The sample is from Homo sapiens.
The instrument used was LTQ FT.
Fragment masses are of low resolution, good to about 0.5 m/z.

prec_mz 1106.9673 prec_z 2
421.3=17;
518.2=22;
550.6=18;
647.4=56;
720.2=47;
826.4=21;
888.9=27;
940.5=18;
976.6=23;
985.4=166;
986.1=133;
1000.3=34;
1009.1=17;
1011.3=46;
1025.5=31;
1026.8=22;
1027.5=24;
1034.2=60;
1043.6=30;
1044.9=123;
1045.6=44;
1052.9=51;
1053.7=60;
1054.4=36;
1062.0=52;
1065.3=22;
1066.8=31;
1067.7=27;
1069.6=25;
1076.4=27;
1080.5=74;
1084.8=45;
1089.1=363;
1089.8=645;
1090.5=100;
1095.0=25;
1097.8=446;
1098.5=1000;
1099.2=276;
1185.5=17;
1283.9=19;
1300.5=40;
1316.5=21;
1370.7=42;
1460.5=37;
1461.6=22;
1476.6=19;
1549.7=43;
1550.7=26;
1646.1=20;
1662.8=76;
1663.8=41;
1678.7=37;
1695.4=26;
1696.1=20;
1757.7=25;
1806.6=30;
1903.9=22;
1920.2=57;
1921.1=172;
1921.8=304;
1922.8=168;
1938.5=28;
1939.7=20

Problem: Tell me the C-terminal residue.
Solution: Lysine, i.e. K.

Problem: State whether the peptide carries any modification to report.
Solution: Yes, the peptide has carbamidomethylation on C7 and oxidation on K18.

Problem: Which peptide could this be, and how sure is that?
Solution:
* QDGHLWC[+57.0215]STTSNYEQDQK[+15.9949]: firm, 99%

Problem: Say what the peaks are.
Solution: b6-17 = 720.2; y6 = 826.4; y7 = 940.5; y16^2+ = 985.4; y8 = 1027.5; prec-18^2+ = 1097.8; y11 = 1316.5; b12-17 = 1370.7; y12 = 1476.6; y14-18 = 1757.7

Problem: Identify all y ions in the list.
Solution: y6, y7, y8, y11, y12 and y16.

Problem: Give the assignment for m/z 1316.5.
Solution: The signal at m/z 1316.5 corresponds to y11, namely the last 11 residues (STTSNYEQDQK), charge 1+.

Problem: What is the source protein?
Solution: Fibronectin (FN1, P02751), residues 380 to 397.